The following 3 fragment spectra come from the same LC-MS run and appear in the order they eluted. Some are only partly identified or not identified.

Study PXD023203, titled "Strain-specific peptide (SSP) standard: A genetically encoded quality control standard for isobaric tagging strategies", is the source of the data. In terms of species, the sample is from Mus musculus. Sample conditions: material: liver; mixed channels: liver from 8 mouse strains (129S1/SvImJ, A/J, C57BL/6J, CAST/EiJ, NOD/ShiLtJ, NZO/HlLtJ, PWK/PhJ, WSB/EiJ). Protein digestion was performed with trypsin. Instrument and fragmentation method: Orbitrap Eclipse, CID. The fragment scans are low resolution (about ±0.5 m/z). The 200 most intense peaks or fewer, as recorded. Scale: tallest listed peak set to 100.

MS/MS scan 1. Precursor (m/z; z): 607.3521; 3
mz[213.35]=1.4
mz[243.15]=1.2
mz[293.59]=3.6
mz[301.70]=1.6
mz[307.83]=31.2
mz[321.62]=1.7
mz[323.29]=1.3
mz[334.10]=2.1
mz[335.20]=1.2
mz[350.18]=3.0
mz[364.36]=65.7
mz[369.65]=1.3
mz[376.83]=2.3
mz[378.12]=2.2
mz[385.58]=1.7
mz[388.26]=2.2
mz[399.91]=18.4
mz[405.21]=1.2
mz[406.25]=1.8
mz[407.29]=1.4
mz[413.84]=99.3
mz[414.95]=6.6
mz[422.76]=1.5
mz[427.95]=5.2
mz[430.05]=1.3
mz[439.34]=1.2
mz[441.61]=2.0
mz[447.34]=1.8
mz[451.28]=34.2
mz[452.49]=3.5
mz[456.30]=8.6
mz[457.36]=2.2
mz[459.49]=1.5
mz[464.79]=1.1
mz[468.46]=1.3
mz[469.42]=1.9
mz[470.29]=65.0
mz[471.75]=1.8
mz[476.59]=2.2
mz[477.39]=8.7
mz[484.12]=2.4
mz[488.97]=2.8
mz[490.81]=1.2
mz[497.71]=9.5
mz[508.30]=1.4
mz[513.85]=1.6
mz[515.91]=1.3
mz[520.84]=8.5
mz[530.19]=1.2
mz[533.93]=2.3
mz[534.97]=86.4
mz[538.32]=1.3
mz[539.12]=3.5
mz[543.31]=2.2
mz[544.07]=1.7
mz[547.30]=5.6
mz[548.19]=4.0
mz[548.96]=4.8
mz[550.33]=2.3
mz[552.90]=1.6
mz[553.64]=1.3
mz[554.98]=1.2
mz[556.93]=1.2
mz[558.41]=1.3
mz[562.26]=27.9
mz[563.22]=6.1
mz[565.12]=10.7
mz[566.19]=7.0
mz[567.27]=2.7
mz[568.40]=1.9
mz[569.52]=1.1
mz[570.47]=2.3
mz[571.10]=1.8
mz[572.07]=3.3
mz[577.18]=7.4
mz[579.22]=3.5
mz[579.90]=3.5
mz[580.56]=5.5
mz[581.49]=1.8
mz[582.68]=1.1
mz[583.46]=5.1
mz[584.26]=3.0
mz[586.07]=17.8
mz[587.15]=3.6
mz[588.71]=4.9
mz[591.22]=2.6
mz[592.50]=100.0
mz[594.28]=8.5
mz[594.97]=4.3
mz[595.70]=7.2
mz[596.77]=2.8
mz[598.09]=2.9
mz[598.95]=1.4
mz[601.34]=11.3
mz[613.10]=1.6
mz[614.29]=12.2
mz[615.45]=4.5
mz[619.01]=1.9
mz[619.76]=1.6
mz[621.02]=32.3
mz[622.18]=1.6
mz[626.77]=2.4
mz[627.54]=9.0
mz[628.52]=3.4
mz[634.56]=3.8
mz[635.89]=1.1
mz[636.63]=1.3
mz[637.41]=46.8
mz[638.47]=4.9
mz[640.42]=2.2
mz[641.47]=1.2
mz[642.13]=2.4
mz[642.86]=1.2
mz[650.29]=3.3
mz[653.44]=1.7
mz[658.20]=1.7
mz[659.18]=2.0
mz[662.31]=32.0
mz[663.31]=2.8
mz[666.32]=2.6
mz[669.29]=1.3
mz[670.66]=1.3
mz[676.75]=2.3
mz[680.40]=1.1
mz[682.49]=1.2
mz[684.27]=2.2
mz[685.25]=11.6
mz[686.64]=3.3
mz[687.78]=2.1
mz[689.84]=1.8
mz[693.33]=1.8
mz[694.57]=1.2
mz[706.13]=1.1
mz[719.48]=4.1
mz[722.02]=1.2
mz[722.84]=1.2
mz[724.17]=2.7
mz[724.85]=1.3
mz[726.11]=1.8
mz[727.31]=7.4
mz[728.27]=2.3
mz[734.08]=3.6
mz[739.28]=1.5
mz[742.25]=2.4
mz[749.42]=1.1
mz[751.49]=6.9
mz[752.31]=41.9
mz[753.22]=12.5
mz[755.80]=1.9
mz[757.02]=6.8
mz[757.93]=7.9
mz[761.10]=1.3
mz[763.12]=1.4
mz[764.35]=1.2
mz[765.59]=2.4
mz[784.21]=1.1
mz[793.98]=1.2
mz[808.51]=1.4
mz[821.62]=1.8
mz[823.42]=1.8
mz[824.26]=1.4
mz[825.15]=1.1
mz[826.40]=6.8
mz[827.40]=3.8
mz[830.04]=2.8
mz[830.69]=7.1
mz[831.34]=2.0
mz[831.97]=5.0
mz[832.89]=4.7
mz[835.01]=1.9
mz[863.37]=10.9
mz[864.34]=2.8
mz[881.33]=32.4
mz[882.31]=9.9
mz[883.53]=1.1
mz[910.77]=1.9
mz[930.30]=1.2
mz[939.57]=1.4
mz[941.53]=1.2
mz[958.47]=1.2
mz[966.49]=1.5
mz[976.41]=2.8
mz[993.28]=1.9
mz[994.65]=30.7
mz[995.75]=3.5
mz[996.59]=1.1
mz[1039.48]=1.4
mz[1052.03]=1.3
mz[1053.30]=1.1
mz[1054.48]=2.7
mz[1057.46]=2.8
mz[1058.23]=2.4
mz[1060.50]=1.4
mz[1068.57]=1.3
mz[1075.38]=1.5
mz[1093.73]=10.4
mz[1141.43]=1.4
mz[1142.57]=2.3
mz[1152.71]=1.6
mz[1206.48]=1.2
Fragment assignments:
  307.83 b3 2+
  364.36 b4 2+
  413.84 b5 2+
  451.28 y1
  470.29 b6 2+
  477.39 b2
  497.71 y6 2+
  534.97 b7 2+
  562.26 y2-H2O
  563.22 y2-H2O isotope
  592.50 b8 2+
  601.34 precursor-H2O 3+
  614.29 b3
  615.45 b3 isotope
  621.02 b9 2+
  637.41 y3
  638.47 y3 isotope
  685.25 b10 2+
  727.31 b4
  728.27 b4 isotope
  752.31 y4
  753.22 y4 isotope
  826.40 b5
  827.40 b5 isotope
  863.37 y5-H2O
  864.34 y5-H2O isotope
  881.33 y5
  882.31 y5 isotope
  994.65 y6
  995.75 y6 isotope
  1093.73 y7
Peptide call: [TMTpro]-TAHIVLEDGT[Formyl]K[TMTpro]
Match probability: 90%
Other possibilities: nothing close
Theoretical neutral mass: 1819.0337 Da
Precursor mass error: +0.4 ppm
Bond coverage: 9 of 10
Source protein: Carbamoyl-phosphate synthase [ammonia], mitochondrial (Cps1, Q8C196)

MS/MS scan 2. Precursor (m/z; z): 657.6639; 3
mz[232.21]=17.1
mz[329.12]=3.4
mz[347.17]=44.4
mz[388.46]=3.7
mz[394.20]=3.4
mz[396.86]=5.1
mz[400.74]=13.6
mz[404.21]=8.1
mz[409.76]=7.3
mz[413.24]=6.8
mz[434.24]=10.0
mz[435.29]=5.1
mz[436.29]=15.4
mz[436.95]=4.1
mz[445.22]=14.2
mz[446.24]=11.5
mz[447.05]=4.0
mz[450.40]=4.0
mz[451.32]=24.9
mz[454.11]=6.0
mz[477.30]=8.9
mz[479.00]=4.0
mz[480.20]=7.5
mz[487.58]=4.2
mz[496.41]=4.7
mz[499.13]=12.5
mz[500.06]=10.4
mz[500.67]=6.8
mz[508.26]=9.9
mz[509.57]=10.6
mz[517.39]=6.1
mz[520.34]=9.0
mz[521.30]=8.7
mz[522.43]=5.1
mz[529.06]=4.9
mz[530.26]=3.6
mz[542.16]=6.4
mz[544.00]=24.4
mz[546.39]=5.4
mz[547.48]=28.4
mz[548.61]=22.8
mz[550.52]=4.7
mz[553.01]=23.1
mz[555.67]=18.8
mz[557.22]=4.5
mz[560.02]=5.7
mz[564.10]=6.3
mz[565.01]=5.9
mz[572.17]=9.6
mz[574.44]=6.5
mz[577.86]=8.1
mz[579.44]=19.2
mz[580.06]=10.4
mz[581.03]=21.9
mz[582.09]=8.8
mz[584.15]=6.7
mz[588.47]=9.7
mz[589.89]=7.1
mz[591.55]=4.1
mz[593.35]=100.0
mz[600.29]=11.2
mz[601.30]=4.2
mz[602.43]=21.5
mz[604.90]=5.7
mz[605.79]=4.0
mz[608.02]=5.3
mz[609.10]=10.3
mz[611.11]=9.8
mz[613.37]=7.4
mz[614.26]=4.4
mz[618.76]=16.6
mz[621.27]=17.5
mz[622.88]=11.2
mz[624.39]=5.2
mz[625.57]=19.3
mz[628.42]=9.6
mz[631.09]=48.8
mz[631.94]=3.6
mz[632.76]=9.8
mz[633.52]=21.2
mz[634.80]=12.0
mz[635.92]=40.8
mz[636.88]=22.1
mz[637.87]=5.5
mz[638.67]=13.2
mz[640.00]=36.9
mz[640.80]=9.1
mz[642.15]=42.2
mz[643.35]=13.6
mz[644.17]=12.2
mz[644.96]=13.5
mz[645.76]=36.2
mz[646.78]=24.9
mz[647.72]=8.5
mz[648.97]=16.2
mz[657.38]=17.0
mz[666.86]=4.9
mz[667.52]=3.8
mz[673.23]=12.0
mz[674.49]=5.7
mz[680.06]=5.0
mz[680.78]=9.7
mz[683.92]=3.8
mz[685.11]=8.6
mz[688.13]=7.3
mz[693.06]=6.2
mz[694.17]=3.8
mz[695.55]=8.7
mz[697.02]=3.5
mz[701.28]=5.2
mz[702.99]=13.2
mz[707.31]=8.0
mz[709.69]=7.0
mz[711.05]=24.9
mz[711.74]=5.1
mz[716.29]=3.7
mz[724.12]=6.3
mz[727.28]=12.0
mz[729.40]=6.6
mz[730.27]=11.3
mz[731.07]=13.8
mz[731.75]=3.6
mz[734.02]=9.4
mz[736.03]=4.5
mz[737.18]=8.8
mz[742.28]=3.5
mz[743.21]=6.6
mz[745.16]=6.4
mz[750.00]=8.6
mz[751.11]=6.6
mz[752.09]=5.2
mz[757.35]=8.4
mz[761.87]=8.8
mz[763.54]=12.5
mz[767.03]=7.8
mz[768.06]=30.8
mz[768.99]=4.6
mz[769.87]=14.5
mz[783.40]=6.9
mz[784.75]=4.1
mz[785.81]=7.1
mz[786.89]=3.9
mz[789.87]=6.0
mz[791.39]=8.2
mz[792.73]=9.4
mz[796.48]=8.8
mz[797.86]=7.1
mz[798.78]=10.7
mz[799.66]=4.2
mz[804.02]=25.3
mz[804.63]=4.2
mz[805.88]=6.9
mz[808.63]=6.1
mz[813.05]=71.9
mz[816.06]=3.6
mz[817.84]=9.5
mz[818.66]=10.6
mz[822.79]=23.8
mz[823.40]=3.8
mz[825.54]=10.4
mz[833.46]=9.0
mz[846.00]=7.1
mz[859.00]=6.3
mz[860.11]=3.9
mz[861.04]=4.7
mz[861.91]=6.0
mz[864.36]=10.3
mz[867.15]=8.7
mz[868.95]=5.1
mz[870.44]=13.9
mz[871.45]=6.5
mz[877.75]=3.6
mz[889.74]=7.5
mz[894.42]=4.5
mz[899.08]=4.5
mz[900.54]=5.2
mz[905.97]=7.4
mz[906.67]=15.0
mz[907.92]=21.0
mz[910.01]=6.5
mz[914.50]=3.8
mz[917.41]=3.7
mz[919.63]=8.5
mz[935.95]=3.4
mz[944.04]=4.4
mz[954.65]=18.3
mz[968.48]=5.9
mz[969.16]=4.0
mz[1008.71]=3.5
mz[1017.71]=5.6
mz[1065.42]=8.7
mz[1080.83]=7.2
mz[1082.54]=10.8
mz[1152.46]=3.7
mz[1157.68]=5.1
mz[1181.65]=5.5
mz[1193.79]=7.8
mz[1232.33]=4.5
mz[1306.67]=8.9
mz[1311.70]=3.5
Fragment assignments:
  232.21 y2
  347.17 y3
  434.24 b1 or y8 2+
  553.01 b8 2+
  593.35 b9-H2O 2+
  602.43 b9 2+
  631.09 b10 2+
  711.05 y6
  763.54 b12 2+
  768.06 y7
  768.99 y7 isotope
  813.05 b13 2+
  867.15 y8
  870.44 b14 2+
Peptide call: [TMTpro]-EILGTAQSVGC[Trioxidation]NVDGR
Match probability: 40%
Other possibilities: nothing close

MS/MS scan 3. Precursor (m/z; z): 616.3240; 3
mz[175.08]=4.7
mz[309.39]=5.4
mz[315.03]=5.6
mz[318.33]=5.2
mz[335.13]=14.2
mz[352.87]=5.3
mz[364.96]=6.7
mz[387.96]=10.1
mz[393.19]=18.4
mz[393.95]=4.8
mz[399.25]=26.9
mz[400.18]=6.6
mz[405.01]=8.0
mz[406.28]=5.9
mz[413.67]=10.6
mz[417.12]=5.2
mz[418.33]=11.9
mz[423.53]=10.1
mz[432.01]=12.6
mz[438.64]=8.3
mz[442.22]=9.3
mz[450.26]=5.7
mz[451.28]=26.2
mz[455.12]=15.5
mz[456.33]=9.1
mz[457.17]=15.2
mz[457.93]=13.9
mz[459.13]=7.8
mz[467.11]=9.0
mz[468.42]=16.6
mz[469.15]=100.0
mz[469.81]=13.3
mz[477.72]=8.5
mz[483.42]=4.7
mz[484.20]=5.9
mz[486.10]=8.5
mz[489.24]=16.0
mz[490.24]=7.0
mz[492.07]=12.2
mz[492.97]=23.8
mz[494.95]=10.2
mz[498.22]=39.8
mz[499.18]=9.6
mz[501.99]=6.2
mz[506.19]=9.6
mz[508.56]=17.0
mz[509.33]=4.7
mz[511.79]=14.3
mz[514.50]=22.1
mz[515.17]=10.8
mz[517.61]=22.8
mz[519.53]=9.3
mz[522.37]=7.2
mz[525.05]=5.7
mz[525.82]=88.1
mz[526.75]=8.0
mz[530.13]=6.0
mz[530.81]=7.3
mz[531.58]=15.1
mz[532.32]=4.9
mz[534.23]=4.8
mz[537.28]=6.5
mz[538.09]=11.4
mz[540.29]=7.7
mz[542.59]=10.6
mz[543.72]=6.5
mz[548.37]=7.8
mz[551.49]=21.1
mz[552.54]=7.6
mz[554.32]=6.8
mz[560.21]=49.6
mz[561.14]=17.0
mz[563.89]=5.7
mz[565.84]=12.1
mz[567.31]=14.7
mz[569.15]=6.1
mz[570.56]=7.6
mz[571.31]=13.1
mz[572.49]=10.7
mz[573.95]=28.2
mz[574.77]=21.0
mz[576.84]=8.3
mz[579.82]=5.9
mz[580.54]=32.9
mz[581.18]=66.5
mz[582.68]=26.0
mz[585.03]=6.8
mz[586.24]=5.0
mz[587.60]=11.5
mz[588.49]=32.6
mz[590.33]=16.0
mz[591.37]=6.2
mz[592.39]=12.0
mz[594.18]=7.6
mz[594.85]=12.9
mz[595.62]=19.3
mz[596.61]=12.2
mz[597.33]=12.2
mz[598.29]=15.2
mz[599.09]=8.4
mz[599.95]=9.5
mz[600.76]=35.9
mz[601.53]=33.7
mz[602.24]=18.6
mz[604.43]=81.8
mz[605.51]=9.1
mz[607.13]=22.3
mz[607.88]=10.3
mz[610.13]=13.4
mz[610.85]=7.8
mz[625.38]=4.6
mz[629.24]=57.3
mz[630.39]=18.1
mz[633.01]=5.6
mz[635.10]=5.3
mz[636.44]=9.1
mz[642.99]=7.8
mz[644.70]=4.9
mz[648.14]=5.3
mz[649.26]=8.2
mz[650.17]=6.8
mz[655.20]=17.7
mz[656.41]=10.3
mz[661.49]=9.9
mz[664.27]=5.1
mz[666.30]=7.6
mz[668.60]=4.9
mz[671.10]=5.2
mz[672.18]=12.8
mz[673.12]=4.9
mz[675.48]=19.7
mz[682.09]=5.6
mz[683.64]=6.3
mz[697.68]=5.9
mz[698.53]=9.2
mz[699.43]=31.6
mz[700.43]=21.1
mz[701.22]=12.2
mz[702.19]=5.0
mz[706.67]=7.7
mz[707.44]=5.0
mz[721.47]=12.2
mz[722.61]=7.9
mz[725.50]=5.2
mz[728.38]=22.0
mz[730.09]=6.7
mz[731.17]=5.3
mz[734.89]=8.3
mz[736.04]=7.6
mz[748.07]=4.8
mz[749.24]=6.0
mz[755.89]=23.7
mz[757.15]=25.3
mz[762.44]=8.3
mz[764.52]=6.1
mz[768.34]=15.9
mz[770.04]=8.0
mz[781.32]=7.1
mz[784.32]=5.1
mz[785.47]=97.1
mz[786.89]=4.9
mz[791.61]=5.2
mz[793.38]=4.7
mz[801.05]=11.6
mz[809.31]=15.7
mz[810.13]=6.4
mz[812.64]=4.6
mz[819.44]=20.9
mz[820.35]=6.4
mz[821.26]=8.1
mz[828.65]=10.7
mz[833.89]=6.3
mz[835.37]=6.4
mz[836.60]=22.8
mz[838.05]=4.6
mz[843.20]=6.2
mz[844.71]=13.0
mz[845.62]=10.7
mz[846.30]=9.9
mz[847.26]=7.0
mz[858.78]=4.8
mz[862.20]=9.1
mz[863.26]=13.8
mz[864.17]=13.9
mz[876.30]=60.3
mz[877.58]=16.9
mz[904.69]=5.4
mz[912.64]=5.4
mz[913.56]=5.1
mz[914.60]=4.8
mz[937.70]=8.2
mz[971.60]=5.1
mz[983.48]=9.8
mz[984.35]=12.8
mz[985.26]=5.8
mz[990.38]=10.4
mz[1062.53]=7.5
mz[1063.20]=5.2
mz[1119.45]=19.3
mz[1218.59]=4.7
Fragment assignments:
  175.08 y1
  393.19 y7 2+
  399.25 y3
  400.18 y3 isotope
  418.33 b1
  486.10 y8 2+
  489.24 b2
  490.24 b2 isotope
  498.22 y4
  499.18 y4 isotope
  560.21 b8 2+
  600.76 b9-H2O 2+
  629.24 y5
  630.39 y5 isotope
  675.48 b10 2+
  728.38 y6
  768.34 b12 2+ or y7-NH3
  785.47 y7
  819.44 b5
  820.35 b5 isotope
  876.30 b6
  1062.53 b7
  1119.45 b8
  1218.59 b9
Peptide call: [TMTpro]-LAQSN[Deamidated]GWGVMVSHR
Match probability: 98%
Other possibilities: nothing close
Theoretical neutral mass: 1845.9480 Da
Precursor mass error: +1.2 ppm
Bond coverage: 10 of 13